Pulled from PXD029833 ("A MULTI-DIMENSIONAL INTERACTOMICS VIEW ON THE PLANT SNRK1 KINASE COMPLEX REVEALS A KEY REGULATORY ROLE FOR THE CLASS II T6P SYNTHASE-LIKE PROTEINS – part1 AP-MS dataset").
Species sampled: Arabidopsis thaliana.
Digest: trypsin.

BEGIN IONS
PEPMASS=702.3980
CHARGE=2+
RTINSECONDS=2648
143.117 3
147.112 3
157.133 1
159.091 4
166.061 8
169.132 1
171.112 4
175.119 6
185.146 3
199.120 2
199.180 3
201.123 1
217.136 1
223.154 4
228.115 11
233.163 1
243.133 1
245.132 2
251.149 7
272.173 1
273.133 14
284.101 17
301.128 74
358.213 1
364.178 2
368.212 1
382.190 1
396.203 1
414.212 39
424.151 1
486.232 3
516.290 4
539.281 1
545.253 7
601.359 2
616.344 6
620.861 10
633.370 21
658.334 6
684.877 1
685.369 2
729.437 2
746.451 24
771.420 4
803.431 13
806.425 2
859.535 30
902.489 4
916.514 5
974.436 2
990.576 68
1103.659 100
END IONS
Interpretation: YHLMILPTFLR (high, 99%)
Theoretical neutral mass: 1402.7795 Da; Precursor mass error: +1.4 ppm; Explained intensity: 79%; Bonds covered: 7 of 10; Precursor neutral mass: 1402.781 Da; Cleavage: one end was not made by the enzyme; Residues whose order the peaks leave open: P7-L10
Matched peaks: y9 at 1103.659, b2 at 301.128, y8 at 990.576, b3 at 414.212, y7 at 859.535, y6 at 746.451, y5 at 633.370, a2 at 273.133, y10 2+ at 620.861, int. HL at 251.149, b4 at 545.253, b5 at 658.334, y5-NH3 at 616.344, y1 at 175.119, int. HL-CO at 223.154, b6 at 771.420, int. LM at 245.132, int. LM-CO at 217.136, b3-H2O at 396.203, int. LMI at 358.213, int. HLM at 382.190